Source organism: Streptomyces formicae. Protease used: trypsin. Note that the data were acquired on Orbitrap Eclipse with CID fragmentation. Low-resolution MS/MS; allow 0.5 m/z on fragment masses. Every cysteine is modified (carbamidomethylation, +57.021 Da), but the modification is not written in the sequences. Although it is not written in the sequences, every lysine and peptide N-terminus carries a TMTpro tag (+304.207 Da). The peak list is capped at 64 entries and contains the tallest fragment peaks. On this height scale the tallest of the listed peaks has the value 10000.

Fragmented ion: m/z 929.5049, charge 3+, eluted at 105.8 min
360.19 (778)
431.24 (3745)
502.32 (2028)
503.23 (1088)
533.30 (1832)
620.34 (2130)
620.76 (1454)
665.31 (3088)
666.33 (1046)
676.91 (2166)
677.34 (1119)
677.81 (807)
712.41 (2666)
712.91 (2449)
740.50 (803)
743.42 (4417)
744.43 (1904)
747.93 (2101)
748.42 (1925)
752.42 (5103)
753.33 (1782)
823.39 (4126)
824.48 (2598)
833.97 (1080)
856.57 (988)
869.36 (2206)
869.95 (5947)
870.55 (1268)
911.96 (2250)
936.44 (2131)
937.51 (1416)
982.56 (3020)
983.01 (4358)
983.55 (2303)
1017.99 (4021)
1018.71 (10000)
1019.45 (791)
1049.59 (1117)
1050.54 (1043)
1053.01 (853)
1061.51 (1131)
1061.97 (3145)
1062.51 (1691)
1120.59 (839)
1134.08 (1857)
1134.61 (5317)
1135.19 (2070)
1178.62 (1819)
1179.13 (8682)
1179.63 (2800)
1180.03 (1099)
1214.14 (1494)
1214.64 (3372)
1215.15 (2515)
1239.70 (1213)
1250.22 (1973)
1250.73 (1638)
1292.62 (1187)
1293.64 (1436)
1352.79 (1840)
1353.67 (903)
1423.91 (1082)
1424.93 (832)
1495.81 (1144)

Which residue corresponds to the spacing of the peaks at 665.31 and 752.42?
The observed gap, 87.11, agrees with the residue mass of serine (S), 87.03.

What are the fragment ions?
360.19 y3 | 431.24 y4 | 502.32 y5 | 665.31 y6 | 752.42 y7 | 823.39 y8 | 936.44 y9 | 1049.59 y10 | 1120.59 y11 | 1292.62 y13 | 533.30 b2 | 743.42 b4 | 1239.70 b9 | 1352.79 b10 | 1423.91 b11 | 747.93 b12++ | 833.97 b14++ | 869.95 b15++ | 983.01 b17++ | 1017.99 b18++ | 1061.97 b19++ | 1179.13 b21++ | 1214.64 b22++ | 1134.08 b20-H2O++ | 666.33 y6 iso1 | 744.43 b4 iso1 | 753.33 y7 iso1 | 824.48 y8 iso1 | 1353.67 b10 iso1 | 1424.93 b11 iso1

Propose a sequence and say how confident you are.
DIPLPDGQVIAAGDAILASYAAANR (99%)